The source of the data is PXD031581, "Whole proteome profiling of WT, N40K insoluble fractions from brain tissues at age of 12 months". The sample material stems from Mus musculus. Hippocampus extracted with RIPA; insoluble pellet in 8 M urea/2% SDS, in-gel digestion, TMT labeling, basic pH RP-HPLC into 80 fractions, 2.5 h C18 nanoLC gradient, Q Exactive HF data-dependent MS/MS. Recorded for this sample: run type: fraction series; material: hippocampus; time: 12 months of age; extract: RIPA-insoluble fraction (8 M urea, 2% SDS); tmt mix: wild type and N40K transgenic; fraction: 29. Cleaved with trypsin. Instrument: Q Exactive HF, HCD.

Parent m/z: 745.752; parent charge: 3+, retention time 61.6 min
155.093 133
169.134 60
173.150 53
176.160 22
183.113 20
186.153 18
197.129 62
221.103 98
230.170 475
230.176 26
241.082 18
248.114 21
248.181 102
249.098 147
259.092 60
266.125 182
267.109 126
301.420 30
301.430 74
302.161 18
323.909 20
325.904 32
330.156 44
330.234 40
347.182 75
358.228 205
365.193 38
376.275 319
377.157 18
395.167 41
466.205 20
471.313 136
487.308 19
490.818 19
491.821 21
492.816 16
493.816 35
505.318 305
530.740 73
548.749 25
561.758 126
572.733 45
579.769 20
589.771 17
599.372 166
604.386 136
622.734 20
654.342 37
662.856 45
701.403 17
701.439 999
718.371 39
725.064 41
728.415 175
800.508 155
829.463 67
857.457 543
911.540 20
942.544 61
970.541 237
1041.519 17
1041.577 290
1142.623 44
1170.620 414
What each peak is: y1 376.275 | y2 505.318 | y3 604.386 | y4 701.439 | y5 800.508 | b1 358.228 | b2 471.313 | b3 599.372 | b4 728.415 | b5 857.457 | b6 970.541 | b7 1041.577 | b8 1170.620 | b9^2 654.342 | b10^2 718.371 | y2-18 487.308 | y6-17 911.540 | a1 330.234 | a5 829.463 | a6 942.544 | a8 1142.623 | int VP-28 169.134 | int VP 197.129 | int EE-18 241.082 | int EH-18 249.098 | int EE 259.092 | int HQ 266.125 | int EH 267.109 | int HQV 365.193 | int EHQ-18 377.157 | int EHQ 395.167 | int AEHQ 466.205 | cleaved tag 230.170
Proposed peptides:
1. [TMT6plex]-QLQEELAEHQVPVEK[TMT6plex] [confident, 99%]
Molecular formula: C93[13C]8H165N23[15N]2O31; Share of listed intensity explained: 81%; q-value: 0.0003; Taxon: Mus musculus; Measured neutral mass: 2234.234 Da